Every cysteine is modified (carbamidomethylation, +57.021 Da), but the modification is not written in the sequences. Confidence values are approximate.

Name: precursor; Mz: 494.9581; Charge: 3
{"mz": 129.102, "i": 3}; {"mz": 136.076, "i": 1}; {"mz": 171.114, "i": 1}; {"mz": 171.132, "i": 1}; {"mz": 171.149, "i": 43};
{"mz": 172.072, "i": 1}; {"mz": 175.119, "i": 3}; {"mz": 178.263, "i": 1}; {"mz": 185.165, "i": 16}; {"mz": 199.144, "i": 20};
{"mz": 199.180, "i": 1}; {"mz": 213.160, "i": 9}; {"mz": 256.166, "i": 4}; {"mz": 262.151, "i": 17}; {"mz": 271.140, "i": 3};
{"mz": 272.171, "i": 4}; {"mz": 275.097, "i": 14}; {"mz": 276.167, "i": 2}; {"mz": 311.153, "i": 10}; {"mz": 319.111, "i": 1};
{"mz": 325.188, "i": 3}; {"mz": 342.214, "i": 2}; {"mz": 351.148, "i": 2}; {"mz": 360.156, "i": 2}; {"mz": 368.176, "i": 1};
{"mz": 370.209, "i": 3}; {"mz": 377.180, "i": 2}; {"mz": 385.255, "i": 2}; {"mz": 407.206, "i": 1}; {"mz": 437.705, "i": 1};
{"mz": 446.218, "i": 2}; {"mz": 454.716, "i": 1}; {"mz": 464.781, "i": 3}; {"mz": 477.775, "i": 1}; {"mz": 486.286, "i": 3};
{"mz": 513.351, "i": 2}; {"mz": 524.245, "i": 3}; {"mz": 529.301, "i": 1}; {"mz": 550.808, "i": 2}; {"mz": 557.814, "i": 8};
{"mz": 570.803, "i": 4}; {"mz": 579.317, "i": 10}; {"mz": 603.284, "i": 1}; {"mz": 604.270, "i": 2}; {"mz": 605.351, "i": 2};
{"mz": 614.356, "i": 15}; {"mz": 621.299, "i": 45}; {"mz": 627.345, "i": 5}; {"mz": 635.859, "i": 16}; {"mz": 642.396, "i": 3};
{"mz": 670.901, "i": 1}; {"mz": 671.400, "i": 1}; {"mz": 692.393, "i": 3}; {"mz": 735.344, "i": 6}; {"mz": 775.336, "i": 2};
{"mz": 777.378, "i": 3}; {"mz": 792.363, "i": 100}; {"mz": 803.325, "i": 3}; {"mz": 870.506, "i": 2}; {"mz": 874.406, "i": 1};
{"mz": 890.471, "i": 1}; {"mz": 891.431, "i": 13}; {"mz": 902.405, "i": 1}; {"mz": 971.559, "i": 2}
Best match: VLLGETGK(+43.01)EKLPR, 80%; alternatively (+43.01)-VLLGETGKEKLPR, 5%
Organism: Mus musculus; Measured neutral mass: 1481.852 Da
Matched peaks, assuming the first:
{"mz": 129.102, "i": 3} ?; {"mz": 136.076, "i": 1} ?; {"mz": 171.114, "i": 1} ?; {"mz": 171.132, "i": 1} ?; {"mz": 171.149, "i": 43} ?;
{"mz": 172.072, "i": 1} ?; {"mz": 175.119, "i": 3} y1; {"mz": 178.263, "i": 1} ?; {"mz": 185.165, "i": 16} a2; {"mz": 199.144, "i": 20} ?;
{"mz": 199.180, "i": 1} ?; {"mz": 213.160, "i": 9} b2; {"mz": 256.166, "i": 4} ?; {"mz": 262.151, "i": 17} ?; {"mz": 271.140, "i": 3} ?;
{"mz": 272.171, "i": 4} y2; {"mz": 275.097, "i": 14} ?; {"mz": 276.167, "i": 2} ?; {"mz": 311.153, "i": 10} ?; {"mz": 319.111, "i": 1} ?;
{"mz": 325.188, "i": 3} ?; {"mz": 342.214, "i": 2} ?; {"mz": 351.148, "i": 2} ?; {"mz": 360.156, "i": 2} ?; {"mz": 368.176, "i": 1} ?;
{"mz": 370.209, "i": 3} ?; {"mz": 377.180, "i": 2} ?; {"mz": 385.255, "i": 2} y3; {"mz": 407.206, "i": 1} ?; {"mz": 437.705, "i": 1} ?;
{"mz": 446.218, "i": 2} ?; {"mz": 454.716, "i": 1} ?; {"mz": 464.781, "i": 3} ?; {"mz": 477.775, "i": 1} y8-NH3^2; {"mz": 486.286, "i": 3} y8^2;
{"mz": 513.351, "i": 2} y4; {"mz": 524.245, "i": 3} ?; {"mz": 529.301, "i": 1} ?; {"mz": 550.808, "i": 2} y9^2; {"mz": 557.814, "i": 8} ?;
{"mz": 570.803, "i": 4} y10-NH3^2; {"mz": 579.317, "i": 10} y10^2; {"mz": 603.284, "i": 1} ?; {"mz": 604.270, "i": 2} ?; {"mz": 605.351, "i": 2} ?;
{"mz": 614.356, "i": 15} ?; {"mz": 621.299, "i": 45} ?; {"mz": 627.345, "i": 5} y11-NH3^2; {"mz": 635.859, "i": 16} y11^2; {"mz": 642.396, "i": 3} y5;
{"mz": 670.901, "i": 1} ?; {"mz": 671.400, "i": 1} ?; {"mz": 692.393, "i": 3} y12^2; {"mz": 735.344, "i": 6} ?; {"mz": 775.336, "i": 2} ?;
{"mz": 777.378, "i": 3} ?; {"mz": 792.363, "i": 100} ?; {"mz": 803.325, "i": 3} ?; {"mz": 870.506, "i": 2} y7; {"mz": 874.406, "i": 1} ?;
{"mz": 890.471, "i": 1} ?; {"mz": 891.431, "i": 13} ?; {"mz": 902.405, "i": 1} ?; {"mz": 971.559, "i": 2} y8

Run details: Sample origin: Mus musculus. Sample details: material: liver; time: adult; extract: 80S ribosome (monosome) proteins. The digestion used trypsin. For these measurements the instrument was Orbitrap Fusion Lumos and fragmentation was done by HCD.